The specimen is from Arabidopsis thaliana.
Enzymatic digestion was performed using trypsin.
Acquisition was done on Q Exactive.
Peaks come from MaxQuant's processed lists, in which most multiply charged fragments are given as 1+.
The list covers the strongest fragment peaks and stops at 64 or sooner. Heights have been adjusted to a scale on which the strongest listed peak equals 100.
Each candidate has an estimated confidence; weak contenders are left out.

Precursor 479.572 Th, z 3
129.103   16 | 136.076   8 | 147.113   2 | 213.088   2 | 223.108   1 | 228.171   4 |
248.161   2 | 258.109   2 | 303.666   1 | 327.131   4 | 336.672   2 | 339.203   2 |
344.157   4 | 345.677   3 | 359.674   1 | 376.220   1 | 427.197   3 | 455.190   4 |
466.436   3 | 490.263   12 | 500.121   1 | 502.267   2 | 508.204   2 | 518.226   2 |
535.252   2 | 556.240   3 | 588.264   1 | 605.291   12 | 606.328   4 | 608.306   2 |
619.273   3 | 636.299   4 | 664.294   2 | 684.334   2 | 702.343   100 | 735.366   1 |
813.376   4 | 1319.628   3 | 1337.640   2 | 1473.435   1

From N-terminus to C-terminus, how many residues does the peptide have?
12 residues long.

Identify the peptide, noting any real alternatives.
1. VKYSQEPDNQTK (0.99)

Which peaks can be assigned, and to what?
147.113,y1
248.161,y2
376.220,y3
490.263,y4
605.291,y5
702.343,y6
1337.640,y11
228.171,b2
606.328,b5
303.666,b5^2
735.366,b6
129.103,y1-18
588.264,y5-17
684.334,y6-18
813.376,y7-18
1319.628,y11-18
359.674,b6-17^2
213.088,int. PD
258.109,int. QE
327.131,int. PDN
344.157,int. NQT
455.190,int. PDNQ
508.204,int. YSQE
556.240,int. PDNQT
136.076,immonium Y